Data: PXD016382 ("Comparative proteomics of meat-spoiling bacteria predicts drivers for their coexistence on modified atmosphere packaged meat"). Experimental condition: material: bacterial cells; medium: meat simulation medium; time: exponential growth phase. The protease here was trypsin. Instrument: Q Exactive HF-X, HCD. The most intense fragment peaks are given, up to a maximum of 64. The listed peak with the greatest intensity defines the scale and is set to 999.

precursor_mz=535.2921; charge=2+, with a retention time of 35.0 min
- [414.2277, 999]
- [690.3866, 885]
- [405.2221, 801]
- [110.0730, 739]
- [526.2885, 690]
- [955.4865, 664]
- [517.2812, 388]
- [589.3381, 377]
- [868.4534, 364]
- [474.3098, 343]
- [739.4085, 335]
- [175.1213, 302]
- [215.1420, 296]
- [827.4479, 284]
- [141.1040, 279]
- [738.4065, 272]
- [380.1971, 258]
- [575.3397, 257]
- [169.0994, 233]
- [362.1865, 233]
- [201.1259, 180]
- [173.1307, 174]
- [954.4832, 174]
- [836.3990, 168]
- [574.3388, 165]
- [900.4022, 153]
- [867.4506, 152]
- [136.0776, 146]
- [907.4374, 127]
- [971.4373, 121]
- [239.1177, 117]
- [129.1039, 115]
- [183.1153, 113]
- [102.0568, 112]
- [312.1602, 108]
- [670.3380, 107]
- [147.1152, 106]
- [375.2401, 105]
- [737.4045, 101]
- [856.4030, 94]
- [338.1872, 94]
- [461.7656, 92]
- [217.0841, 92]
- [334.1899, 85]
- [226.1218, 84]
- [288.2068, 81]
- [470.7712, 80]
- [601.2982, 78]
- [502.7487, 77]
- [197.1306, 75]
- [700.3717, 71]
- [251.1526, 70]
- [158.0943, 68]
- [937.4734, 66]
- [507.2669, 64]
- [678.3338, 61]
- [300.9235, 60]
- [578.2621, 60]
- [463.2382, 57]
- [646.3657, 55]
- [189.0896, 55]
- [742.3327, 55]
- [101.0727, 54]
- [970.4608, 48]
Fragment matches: 175.12: y1; 288.21: y2; 375.24: y3; 474.31: y4; 589.34: y5; 690.39: y6; 827.45: y7; 414.23: y7(2+); 470.77: y8(2+); 380.20: b3; 158.09: y1-NH3; 405.22: y7-H2O(2+); 461.77: y8-H2O(2+); 362.19: b3-H2O; 463.24: b4-H2O; 578.26: b5-H2O; 102.06: a1; 215.14: a2; 526.29: parent-H2O(2+); 173.13: SL-CO internal; 183.12: SL-H2O internal; 189.09: TD-CO internal; 201.13: SL internal; 217.08: TD internal; 239.12: HT internal; 251.15: LH internal; 110.07: immonium H
Candidates:
  ELHTDVSLR (near certain)
Mods: none | Chemical formula: C45H76N14O16 | Theoretical neutral mass: 1068.5564 Da | Cleavages seen: 8 of 8 | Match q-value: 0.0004 | Residues the ladder does not order: none